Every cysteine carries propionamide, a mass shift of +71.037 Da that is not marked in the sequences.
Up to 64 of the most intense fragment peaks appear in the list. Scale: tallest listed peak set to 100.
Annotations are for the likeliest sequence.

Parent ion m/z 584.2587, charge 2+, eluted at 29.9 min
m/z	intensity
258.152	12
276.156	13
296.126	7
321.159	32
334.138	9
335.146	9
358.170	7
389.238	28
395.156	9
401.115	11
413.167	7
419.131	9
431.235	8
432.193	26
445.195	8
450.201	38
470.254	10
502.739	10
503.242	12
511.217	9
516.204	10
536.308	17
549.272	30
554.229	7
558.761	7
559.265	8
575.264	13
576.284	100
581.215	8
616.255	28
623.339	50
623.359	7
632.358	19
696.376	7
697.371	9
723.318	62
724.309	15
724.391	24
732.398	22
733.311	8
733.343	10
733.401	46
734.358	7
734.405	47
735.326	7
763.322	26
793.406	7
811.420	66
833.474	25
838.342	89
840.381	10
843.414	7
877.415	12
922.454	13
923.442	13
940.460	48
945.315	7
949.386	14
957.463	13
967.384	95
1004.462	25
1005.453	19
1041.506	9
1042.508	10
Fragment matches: 321.16 y2 | 432.19 y3-H2O | 445.20 b4 | 450.20 y3 | 549.27 y4 | 723.32 y5 | 838.34 y6 | 949.39 y7-H2O | 967.38 y7
Best match: SLEDCVECK
Posterior probability: 0.99
PTMs: only the fixed ones; Precursor mass error: +6.9 ppm; Bonds covered: 6 of 8; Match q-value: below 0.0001; Observed mass: 1166.503 Da; Residues whose order the peaks leave open: S1-L2, C8-K9

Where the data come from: Species of origin: Homo sapiens. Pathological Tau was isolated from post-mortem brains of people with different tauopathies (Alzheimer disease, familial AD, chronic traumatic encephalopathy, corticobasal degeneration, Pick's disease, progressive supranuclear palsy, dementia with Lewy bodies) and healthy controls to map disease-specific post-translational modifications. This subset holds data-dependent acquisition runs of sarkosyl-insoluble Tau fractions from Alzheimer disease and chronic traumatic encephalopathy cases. Sample conditions: material: cerebral cortex; clinical group: Alzheimer disease; extract: sarkosyl-insoluble fraction. Proteins were subjected to digestion with trypsin. The measurements were made on timsTOF Pro.